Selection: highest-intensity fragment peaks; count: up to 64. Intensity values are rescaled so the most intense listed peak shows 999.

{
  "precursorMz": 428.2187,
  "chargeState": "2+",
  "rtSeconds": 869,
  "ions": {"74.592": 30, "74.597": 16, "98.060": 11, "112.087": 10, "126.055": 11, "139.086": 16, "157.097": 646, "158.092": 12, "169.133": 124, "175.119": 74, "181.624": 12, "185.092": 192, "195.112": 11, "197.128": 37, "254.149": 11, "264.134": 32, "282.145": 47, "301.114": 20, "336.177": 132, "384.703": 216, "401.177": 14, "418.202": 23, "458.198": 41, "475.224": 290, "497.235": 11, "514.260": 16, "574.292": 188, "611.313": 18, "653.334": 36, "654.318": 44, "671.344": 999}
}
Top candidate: SPPVGGGER
Confidence: high
Not ruled out: none close
Precursor error: -2.1 ppm | Order not fixed by the main ion series: G6-E8
Marked peaks:
- immonium R-NH3, 112.087
- a2, 157.097
- y1-NH3, 158.092
- int. PV-CO, 169.133
- y1, 175.119
- b2, 185.092
- int. PP, 195.112
- int. PV, 197.128
- a3, 254.149
- b3-H2O, 264.134
- b3, 282.145
- int. GGGE, 301.114
- y7++, 336.177
- y8++, 384.703
- y4-NH3, 401.177
- y4, 418.202
- y5-NH3, 458.198
- y5, 475.224
- int. PVGGGE, 497.235
- y6, 574.292
- y7-H2O, 653.334
- y7-NH3, 654.318
- y7, 671.344

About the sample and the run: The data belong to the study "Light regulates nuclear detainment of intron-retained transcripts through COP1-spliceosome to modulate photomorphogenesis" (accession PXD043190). Species of origin: Arabidopsis thaliana. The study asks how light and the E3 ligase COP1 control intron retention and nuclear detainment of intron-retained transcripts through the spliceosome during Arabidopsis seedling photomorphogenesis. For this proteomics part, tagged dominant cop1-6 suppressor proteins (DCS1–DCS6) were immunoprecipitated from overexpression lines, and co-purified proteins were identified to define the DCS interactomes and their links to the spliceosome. Sample details: genotype: DCS3 overexpression (HA tag); treatment: immunoprecipitation bait DCS3 (HA tag). Protease: trypsin. Which instrument and fragmentation? Orbitrap Fusion and HCD.